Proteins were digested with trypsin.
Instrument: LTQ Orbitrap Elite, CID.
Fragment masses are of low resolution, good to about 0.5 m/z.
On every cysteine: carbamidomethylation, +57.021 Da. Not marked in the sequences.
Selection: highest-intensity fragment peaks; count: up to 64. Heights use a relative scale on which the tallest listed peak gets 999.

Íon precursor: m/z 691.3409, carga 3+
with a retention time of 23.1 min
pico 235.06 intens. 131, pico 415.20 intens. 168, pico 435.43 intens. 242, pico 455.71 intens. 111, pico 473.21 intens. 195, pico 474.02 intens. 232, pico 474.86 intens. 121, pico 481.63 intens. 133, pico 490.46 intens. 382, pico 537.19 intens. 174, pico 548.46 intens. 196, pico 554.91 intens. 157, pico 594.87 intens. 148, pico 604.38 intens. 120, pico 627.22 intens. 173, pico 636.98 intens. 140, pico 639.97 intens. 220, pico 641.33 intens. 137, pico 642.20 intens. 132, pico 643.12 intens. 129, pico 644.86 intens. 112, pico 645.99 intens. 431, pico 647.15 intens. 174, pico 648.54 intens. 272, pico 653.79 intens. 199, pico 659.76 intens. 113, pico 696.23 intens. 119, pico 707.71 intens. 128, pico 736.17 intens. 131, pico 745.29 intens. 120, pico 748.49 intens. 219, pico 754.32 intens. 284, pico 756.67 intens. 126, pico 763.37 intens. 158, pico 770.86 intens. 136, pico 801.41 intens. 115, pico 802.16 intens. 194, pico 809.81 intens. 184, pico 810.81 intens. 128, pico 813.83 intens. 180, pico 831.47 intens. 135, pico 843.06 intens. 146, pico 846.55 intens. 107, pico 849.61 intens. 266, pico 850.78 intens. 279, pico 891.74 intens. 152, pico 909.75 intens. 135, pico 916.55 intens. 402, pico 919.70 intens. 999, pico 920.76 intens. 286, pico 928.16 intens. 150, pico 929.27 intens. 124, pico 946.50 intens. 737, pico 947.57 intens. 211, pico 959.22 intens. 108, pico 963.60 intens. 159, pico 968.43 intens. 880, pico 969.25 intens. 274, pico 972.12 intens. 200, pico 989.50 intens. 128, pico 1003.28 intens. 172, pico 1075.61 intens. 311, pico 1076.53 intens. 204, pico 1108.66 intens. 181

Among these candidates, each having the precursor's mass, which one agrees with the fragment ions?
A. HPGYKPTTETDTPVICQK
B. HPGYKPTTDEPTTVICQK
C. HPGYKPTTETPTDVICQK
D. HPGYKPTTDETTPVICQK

B, HPGYKPTTDEPTTVICQK. Per candidate, the matched b and y ions number 11 for A, 16 for B, 11 for C and 14 for D.

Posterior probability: 0.99
Peaks accounted for: [(435.43, "y3+"), (548.46, "y4+"), (748.49, "y6+"), (849.61, "y7+"), (946.50, "y8+"), (474.02, "y8++"), (1075.61, "y9+"), (809.81, "y14++"), (919.70, "y16++"), (968.43, "y17++"), (645.99, "y17+++"), (235.06, "b2+"), (963.60, "b17++"), (490.46, "b9-H2O++"), (763.37, "b14++ or b7-H2O+"), (947.57, "y8+ 13C"), (1076.53, "y9+ 13C")]